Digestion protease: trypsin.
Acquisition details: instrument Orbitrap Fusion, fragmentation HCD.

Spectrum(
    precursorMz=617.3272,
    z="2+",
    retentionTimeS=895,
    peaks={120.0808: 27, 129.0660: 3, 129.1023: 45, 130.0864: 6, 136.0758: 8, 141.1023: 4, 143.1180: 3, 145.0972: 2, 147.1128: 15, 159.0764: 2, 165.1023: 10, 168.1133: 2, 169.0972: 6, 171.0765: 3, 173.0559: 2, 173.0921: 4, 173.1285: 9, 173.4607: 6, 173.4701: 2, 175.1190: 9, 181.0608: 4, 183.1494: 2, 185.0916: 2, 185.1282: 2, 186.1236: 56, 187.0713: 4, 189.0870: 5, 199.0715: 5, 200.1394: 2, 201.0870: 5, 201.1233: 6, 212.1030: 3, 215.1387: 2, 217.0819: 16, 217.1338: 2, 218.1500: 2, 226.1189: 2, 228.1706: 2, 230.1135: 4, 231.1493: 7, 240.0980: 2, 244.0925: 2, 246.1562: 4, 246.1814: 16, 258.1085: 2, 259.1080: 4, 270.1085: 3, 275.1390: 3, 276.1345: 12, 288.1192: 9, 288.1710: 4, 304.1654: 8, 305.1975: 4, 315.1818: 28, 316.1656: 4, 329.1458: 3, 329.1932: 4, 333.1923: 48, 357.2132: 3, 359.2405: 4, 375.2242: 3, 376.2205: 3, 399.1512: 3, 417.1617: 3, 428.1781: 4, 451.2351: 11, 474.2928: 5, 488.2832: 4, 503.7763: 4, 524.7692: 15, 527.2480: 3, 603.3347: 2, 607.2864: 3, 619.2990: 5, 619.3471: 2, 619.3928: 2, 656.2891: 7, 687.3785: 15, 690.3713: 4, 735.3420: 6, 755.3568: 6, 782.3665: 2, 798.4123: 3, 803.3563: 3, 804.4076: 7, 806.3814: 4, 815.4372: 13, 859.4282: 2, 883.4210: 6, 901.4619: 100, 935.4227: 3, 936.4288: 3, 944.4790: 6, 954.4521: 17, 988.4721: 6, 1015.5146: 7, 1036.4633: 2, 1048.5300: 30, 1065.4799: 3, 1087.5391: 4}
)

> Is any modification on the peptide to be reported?
None to report.

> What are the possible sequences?
1. GKFPNSEVEVK: 0.99

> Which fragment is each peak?
120.0808 immonium F, 129.1023 y1-18, 130.0864 y1-17, 147.1128 y1, 168.1133 b2-18, 169.0972 b2-17, 186.1236 b2, 189.0870 int(SE-28), 199.0715 int(SE-18), 212.1030 int(PN), 217.0819 int(SE), 228.1706 y2-18, 246.1814 y2, 305.1975 a3, 315.1818 b3-18, 316.1656 b6^2+, 333.1923 b3, 357.2132 y3-18, 375.2242 y3, 428.1781 int(PNSE), 451.2351 y8^2+, 474.2928 y4, 524.7692 y9^2+, 527.2480 int(PNSEV), 603.3347 y5, 656.2891 int(PNSEVE), 690.3713 y6, 804.4076 y7, 859.4282 b8, 901.4619 y8, 988.4721 b9, 1048.5300 y9, 1087.5391 b10